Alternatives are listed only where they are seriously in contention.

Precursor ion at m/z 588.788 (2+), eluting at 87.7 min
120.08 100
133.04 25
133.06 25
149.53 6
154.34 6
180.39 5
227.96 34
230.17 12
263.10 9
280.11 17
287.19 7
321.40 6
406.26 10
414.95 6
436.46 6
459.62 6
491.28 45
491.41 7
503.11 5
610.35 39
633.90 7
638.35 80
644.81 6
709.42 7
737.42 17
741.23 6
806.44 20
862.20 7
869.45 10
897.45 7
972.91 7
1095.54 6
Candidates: {"(tmt)-GFGFVC(cam)FN": "99%"}
Mods: a TMT 6/10/11-plex tag on the N-terminus and carbamidomethylation on C6; Molecular formula: C53[13C]4H78N11[15N]O13S; Monoisotopic mass: 1175.5637 Da; Share of listed intensity explained: 71%; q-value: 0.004; Protein: Polyadenylate-binding protein (pAbp, P21187); Species: Drosophila melanogaster; Measured neutral mass: 1175.561 Da; Order not shown by the fragments: F2-G3
Peak identities:
120.08 immonium F
133.04 immonium C(cam)
133.06 y1
230.17 tag ion
263.10 y2-NH3
287.19 b1
406.26 a2
491.28 b3
610.35 a4
638.35 b4
709.42 a5
737.42 b5
869.45 a6
897.45 b6

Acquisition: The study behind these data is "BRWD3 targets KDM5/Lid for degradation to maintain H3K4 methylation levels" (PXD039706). The sample analysed here came from Drosophila melanogaster. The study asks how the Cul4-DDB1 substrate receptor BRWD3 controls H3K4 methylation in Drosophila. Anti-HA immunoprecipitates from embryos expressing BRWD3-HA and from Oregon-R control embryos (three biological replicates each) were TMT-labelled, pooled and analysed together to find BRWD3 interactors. Sample conditions: material: embryos; time: 18-24 h after egg laying; extract: anti-HA immunoprecipitation; mixed conditions: BRWD3-HA IP and Oregon-R control IP, 3 replicates each. Digestion enzyme: trypsin. Data were collected with HCD fragmentation on Orbitrap Fusion.